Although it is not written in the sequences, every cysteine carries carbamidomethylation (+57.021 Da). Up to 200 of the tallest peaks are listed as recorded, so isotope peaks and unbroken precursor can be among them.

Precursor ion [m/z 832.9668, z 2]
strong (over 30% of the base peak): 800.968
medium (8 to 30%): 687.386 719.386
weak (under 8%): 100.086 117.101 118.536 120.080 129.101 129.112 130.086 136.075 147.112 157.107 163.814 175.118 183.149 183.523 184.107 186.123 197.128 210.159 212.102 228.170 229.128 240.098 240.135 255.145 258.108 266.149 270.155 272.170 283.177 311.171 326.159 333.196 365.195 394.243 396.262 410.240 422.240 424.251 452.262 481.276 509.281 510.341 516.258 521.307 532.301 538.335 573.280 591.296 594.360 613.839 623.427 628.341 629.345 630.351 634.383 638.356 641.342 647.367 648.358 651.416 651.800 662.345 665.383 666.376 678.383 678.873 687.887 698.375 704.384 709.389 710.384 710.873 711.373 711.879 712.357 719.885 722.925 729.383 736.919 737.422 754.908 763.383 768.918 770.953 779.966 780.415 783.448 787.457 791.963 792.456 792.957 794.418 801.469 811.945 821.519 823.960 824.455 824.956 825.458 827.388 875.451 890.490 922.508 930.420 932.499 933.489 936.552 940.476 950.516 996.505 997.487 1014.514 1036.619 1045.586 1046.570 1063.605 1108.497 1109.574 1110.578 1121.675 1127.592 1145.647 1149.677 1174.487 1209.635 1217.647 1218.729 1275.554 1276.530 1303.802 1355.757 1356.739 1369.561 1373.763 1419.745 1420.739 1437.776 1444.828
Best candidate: KVPNVIGLDGRPM[Oxidation]PR
Confidence in the match: 60%
Marked peaks:
imm(R) 129.112
y1-18 157.107
y1 175.118
b2-18 210.159
b2 228.170
y2-17 255.145
y2 272.170
internal VPN 311.171
internal VPNV 410.240
b4-17 422.240
y4-64 452.262
internal PNVIG 481.276
a5 510.341
y4 516.258
b5-17 521.307
b5 538.335
internal PNVIGL 594.360
y11^2 613.839
a6 623.427
b6 651.416
y12-17^2 662.345
y6-64 665.383
y13-64^2 687.386
y13-64^2 M+1 687.887
y13-18^2 710.384
y13-17^2 710.873
y13-17^2 M+1 711.373
y13-17^2 M+2 711.879
y6-17 712.357
y13^2 719.386
y13^2 M+1 719.885
y6 729.383
y14-64^2 736.919
y14-64^2 M+1 737.422
y14^2 768.918
y7-64 780.415
parent-64^2 800.968
parent-64^2 M+1 801.469
b8 821.519
parent-18^2 823.960
parent-18^2 M+1 824.455
parent-18^2 M+2 824.956
y7-17 827.388
b9 936.552
y8-17 940.476
y9-64 950.516
y9-18 996.505
y9-17 997.487
y9 1014.514
y10-64 1063.605
y10-17 1110.578
a11 1121.675
y10 1127.592
b11 1149.677
y11-17 1209.635
y13-64 1373.763
y13-18 1419.745
y13-17 1420.739
y13 1437.776

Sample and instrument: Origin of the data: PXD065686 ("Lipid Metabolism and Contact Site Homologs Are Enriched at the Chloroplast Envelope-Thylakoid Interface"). The biological source of the sample is Lathyrus oleraceus. Recorded for this sample: material: chloroplast membrane fraction; extract: sucrose gradient membrane fraction, in-gel tryptic digest. The protein sample was treated with trypsin for digestion. Spectra from Orbitrap Eclipse.